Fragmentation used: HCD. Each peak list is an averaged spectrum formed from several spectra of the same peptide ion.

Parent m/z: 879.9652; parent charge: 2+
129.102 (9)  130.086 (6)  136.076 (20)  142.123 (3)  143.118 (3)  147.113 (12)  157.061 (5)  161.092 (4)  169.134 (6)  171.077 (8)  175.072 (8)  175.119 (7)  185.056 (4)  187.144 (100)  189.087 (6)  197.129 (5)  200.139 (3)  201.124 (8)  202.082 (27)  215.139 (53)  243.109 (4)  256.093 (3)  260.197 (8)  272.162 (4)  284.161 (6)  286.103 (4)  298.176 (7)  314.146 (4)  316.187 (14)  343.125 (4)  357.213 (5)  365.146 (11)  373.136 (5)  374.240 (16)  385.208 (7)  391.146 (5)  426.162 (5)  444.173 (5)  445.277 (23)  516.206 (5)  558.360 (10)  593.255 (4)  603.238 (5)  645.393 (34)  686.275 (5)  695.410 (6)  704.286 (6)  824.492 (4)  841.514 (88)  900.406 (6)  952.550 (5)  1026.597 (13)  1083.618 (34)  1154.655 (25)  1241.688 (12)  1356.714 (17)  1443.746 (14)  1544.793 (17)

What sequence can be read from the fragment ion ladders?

The 2+ precursor ion, m/z 879.9652, has neutral mass 1757.916 Da.

The y series is read from the C-terminus and starts from water plus a proton (19.018):
y1 147.113: +128.095 = K
y2 260.197: +113.084 = L/I
y3 374.240: +114.043 = N
y4 445.277: +71.037 = A
y5 558.360: +113.083 = L/I
y6 645.393: +87.033 = S
y8 841.514: +196.121 = a gap that fits P + V (order open)
y10 1026.597: +185.083 = a gap that fits A + N, or G + Q (order open)
y11 1083.618: +57.021 = G
y12 1154.655: +71.037 = A
y13 1241.688: +87.033 = S
y14 1356.714: +115.026 = a mass that would fit D
y15 1443.746: +87.032 = S
y16 1544.793: +101.047 = T
The whole peptide (MH+) lies 214.13 above the last y ion, matching a gap that fits L/I + T (order open)

With a proton (1.007) as the starting point, the b ladder from the N-terminus reads:
b2 215.139: +214.132 = a gap that fits L/I + T (order open)
b3 316.187: +101.048 = T

These singly charged ions give only part of the sequence: [214.132]TS[115.026]SAG[185.083][196.121]SLANLK. Any L could be I.

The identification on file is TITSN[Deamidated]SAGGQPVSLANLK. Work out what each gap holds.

Gap 214.132 -> TI (214.132)
Gap 115.026 -> N[Deamidated] (115.027)
Gap 185.083 -> GQ (185.080)
Gap 196.121 -> PV (196.121)
Whole peptide: calculated 1757.916 Da, measured 1757.916.

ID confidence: very strong, 99%
Interpreted peaks: 129.10 -> y1-18, 130.09 -> y1-17, 147.11 -> y1, 161.09 -> TS-28 internal, 171.08 -> TS-18 internal, 187.14 -> a2, 189.09 -> TS internal, 197.13 -> b2-18, 201.12 -> SL internal, 215.14 -> b2, 243.11 -> GGQ internal, 260.20 -> y2, 272.16 -> SLA internal, 284.16 -> PVS internal, 298.18 -> b3-18, 314.15 -> AGGQ internal, 316.19 -> b3, 357.21 -> y3-17, 374.24 -> y3, 385.21 -> b4-18, 391.15 -> TSN[Deamidated]S internal, 445.28 -> y4, 558.36 -> y5, 645.39 -> y6, 824.49 -> y8-17, 841.51 -> y8, 900.41 -> b10-18, 952.55 -> y9-17, 1026.60 -> y10, 1083.62 -> y11, 1154.66 -> y12, 1241.69 -> y13, 1356.71 -> y14, 1443.75 -> y15, 1544.79 -> y16